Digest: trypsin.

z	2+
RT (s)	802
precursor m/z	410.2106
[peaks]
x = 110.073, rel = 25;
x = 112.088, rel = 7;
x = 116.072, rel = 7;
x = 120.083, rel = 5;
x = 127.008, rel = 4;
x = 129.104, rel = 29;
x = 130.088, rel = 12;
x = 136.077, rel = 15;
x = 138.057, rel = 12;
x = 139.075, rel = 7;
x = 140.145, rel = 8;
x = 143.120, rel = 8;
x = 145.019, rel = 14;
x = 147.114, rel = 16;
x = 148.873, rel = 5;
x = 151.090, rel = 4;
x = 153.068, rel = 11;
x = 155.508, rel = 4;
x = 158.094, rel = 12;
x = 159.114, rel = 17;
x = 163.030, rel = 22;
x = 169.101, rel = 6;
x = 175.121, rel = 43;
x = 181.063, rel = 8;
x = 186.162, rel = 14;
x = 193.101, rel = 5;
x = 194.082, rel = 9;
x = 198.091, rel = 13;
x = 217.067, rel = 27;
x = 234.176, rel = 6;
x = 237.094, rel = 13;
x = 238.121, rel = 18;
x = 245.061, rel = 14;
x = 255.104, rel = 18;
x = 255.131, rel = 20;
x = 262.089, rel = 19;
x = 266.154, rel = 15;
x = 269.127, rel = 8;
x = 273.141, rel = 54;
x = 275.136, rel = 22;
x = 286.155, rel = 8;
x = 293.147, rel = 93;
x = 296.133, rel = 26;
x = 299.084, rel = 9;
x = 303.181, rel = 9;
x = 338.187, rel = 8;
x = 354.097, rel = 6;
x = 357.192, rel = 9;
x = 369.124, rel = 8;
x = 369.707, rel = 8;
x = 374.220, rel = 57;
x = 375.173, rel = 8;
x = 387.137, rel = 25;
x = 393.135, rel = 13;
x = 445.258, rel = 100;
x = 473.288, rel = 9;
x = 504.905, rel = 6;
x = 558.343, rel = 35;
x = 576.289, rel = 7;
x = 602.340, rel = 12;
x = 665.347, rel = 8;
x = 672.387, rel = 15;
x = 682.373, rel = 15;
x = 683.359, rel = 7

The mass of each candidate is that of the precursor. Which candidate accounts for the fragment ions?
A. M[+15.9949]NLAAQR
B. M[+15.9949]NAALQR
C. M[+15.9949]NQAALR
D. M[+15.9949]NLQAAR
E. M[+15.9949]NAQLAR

The answer is M[+15.9949]NLAAQR, option A. Matched b and y ions: 8 for A, 5 for B, 4 for C, 6 for D and 4 for E.

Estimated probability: 0.99
Identified fragments:
ion	m/z
y1	175.121
y2	303.181
y3	374.220
y4	445.258
y5	558.343
y6	672.387
b2	262.089
b3	375.173
y1-NH3	158.094
y2-NH3	286.155
y3-NH3	357.192
b2-CH4SO	198.091
b2-NH3	245.061
immonium R-NH3	112.088